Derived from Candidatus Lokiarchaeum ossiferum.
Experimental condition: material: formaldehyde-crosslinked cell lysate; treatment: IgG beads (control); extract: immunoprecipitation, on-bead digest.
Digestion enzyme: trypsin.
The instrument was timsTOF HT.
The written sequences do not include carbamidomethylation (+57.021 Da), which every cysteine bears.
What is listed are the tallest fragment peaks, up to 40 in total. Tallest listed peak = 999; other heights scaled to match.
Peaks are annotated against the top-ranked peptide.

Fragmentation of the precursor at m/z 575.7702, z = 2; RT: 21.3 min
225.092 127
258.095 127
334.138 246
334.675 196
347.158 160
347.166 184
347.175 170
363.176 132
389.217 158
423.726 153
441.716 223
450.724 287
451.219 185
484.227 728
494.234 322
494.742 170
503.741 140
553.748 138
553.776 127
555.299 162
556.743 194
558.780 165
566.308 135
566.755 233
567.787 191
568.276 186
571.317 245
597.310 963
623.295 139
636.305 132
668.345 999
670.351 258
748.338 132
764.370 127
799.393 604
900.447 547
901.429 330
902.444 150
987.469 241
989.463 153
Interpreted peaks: 334.14: b3-H2O | 334.68: y6^2 | 347.17: y3 | 441.72: y8-H2O^2 | 450.72: y8^2 | 484.23: y4 | 494.23: y9^2 | 566.76: prec-H2O^2 | 597.31: y5 | 668.35: y6 | 799.39: y7 | 900.45: y8 | 987.47: y9
Top hit: YSTMAIHGDR (secure, 99%)
Formula: C48H75N15O16S
Error: +1.9 ppm
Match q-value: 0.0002
From protein: Acetate--CoA ligase [ADP-forming] II subunit alpha (NEF87_004163, A0ABY6HWH2)
Position in protein: 311-320
Taxon: Candidatus Lokiarchaeum
Order not fixed by the main ion series: G8-R10